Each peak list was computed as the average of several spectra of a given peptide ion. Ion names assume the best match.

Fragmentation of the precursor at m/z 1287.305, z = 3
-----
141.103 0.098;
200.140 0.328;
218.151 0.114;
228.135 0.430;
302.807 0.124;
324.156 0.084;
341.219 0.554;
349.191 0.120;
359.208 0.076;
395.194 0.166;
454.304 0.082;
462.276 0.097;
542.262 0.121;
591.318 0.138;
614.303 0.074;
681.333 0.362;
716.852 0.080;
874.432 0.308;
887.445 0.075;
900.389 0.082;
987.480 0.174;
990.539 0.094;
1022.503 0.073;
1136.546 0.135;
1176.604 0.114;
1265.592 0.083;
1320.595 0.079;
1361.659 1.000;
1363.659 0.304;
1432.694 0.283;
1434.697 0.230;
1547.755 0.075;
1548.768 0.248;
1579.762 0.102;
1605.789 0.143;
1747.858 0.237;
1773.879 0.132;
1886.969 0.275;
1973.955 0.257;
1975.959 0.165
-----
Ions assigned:
ion	m/z
a2	200.140
y2	218.151
b2	228.135
PEP internal	324.156
b3	341.219
y3	349.191
PEPA internal	395.194
b4	454.304
y4	462.276
PEPAF internal	542.262
y5	591.318
y12²⁺	681.333
y13²⁺	716.852
y16²⁺	874.432
b18²⁺	887.445
y18²⁺	987.480
b9	990.539
y9	1022.503
y10	1136.546
b11	1176.604
y12	1361.659
y13	1432.694
b15	1548.768
y14	1579.762
b16	1605.789
y16	1747.858
b18	1773.879
b19	1886.969
y18	1973.955
Peptide candidates:
  NLIIADNVHGESGLDGPALPEPAFAPQNC(cam)TAVELMAK: 0.99
Modified residues: carbamidomethylation on C29
Chemical formula: C168H267N45O55S2
Calculated mass: 3858.8921 Da
Matched intensity: 82%
Backbone bonds with an ion: 19 of 36
Residues whose order the peaks leave open: N1-L2, A5-H9, G10-E11, S12-D15, P17-A18, P20-E21, P22-A23, P26-Q27, C29-V32, A36-K37

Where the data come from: Species: Escherichia coli. For these spectra the fragmentation method was HCD.